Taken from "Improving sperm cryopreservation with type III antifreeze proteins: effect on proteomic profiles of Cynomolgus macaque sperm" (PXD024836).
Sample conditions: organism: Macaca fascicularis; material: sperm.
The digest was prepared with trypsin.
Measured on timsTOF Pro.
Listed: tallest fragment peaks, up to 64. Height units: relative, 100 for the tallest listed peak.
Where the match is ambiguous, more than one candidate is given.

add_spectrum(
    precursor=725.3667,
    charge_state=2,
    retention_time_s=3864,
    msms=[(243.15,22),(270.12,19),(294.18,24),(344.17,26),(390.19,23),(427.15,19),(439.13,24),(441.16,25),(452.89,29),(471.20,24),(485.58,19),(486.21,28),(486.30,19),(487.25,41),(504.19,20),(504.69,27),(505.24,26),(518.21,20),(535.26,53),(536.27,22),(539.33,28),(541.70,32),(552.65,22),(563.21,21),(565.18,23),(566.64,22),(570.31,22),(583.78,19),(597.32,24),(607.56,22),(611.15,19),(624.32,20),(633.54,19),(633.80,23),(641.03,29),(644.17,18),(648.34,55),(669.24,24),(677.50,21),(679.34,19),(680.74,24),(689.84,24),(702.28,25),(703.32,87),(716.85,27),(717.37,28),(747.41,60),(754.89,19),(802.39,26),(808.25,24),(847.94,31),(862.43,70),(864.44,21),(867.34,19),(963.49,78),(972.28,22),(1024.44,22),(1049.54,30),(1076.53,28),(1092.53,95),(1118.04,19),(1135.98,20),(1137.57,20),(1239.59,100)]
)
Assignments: 535.26: y4, 648.34: y5, 747.41: y6, 862.43: y7, 963.49: y8, 1092.53: y9, 1239.59: y10, 487.25: b4, 703.32: b6, 802.39: b7, 344.17: y2-NH3, 716.85: prec-NH3^2
Shortlist:
#1 PLFETDVLSSWR | 99%
PTMs: none; Intensity explained: 38%; Cleavages seen: 7 of 11; Residues the ladder does not order: P1-L2, S9-R12